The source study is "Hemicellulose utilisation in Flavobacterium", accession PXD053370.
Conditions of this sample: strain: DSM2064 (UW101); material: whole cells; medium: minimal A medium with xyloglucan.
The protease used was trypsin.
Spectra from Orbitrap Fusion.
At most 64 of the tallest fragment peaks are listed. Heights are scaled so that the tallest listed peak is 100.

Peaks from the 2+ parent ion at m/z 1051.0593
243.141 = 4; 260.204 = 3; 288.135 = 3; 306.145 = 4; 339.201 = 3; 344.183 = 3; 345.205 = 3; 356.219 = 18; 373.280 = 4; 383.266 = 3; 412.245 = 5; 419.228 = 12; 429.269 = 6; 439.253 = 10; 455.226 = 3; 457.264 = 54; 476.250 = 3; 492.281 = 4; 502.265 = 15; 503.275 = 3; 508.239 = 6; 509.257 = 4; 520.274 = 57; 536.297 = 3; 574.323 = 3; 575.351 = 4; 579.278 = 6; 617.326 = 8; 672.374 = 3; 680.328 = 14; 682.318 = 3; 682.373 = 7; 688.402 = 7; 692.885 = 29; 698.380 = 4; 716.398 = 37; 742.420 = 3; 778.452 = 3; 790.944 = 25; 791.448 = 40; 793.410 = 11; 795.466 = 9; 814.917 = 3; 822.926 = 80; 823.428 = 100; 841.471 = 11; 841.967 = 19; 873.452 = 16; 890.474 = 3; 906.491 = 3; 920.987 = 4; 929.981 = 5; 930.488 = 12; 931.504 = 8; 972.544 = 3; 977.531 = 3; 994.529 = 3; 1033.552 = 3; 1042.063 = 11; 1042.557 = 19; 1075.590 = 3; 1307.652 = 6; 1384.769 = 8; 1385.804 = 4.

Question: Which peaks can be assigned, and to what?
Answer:
- y4, 508.24
- y5, 579.28
- y6, 680.33
- y7, 793.41
- y8, 906.49
- y9, 977.53
- y15 2+, 822.93
- y16 2+, 873.45
- y17 2+, 929.98
- y18 2+, 994.53
- b3, 356.22
- b4, 457.26
- b6, 682.37
- b7, 795.47
- y17-H2O 2+, 920.99
- b4-H2O, 439.25
- a4, 429.27
- prec-H2O 2+, 1042.06
- prec-NH3 2+, 1042.56
- PQI internal, 339.20
- ELT internal, 344.18
- y15 2+ M+1, 823.43

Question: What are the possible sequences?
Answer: IELTPQIDVDAILTAMTEK (99%)
Likely co-fragmented peptide: ASFITPVPGGVGPMTIAMLLK (2+, m/z 1050.58): b3 306.15, y3 373.28, b4 419.23, b5 520.27, b6 617.33, b7 716.40, y14 1384.77